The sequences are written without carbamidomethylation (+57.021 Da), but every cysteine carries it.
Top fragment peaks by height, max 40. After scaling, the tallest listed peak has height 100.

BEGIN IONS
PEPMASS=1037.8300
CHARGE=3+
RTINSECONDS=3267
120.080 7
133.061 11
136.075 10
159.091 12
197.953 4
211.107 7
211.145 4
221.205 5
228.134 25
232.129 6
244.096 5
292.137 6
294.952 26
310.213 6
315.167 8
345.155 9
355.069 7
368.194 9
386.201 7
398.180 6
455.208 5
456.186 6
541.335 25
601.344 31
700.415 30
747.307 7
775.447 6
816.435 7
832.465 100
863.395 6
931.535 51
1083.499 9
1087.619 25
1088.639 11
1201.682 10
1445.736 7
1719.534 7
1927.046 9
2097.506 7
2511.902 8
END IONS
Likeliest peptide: VQSAWAGYYDYNTFDQNGVVGPHPLVVN isolated at M+1 (likely, 80%); else other (long shot, 20%)
Labelled peaks: 120.080 = immonium F; 133.061 = y(1); 136.075 = immonium Y; 159.091 = immonium W; 211.107 = b(2)-17; 211.145 = internal PL; 228.134 = b(2); 232.129 = y(2); 292.137 = internal GPH; 310.213 = internal PLV; 315.167 = b(3); 345.155 = internal SAW; 368.194 = b(4)-18; 386.201 = b(4); 541.335 = y(5); 601.344 = y(12)^2; 775.447 = y(7); 832.465 = y(8); 863.395 = b(8); 931.535 = y(9); 1087.619 = y(11); 1201.682 = y(12)

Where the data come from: Organism: Homo sapiens. Precursors were fragmented using HCD.